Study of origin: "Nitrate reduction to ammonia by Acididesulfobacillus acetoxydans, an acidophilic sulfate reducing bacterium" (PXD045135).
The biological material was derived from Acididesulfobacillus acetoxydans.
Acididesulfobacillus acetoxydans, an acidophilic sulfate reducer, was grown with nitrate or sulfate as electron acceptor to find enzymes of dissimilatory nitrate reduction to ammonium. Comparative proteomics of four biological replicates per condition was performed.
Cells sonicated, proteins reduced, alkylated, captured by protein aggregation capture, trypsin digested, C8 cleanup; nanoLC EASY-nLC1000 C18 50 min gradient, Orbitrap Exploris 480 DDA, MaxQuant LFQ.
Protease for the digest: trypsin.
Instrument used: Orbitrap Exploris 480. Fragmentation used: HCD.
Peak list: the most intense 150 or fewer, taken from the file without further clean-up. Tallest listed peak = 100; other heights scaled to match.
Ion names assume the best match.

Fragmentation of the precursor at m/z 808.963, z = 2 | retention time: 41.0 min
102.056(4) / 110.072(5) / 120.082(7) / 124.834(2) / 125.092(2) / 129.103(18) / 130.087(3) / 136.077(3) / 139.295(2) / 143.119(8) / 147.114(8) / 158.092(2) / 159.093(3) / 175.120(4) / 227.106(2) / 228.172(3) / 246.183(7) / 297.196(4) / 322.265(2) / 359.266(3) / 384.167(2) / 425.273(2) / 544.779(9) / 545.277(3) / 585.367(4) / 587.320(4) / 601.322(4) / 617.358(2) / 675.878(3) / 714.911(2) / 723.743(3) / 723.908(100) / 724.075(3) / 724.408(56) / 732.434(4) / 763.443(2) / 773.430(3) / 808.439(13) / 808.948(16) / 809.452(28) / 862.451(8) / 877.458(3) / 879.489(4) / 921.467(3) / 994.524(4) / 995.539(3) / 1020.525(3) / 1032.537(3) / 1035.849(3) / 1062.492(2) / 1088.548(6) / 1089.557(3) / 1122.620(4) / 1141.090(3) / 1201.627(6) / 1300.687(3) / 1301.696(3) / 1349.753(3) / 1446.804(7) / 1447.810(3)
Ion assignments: y1 (147.11), y2 (246.18), y3 (359.27), y5 (585.37), y6 (732.43), y7 (879.49), y8 (994.52), y9 (1122.62), y12 (1349.75), y13 (1446.80), y13^2 (723.91), y14^2 (773.43), b10 (1032.54), y1-H2O (129.10), y1-NH3 (130.09), y2-H2O (228.17), y13-H2O^2 (714.91), a2 (143.12), E immonium (102.06), F immonium (120.08), y13^2 13C (724.41), y13 13C (1447.81)
Peptide candidates:
  AVPGGLKDFFPEIVK (99%)
PTMs: none; Calculated monoisotopic mass: 1615.8974 Da; Backbone bonds with an ion: 11 of 14; Cleavage: one end was not made by the enzyme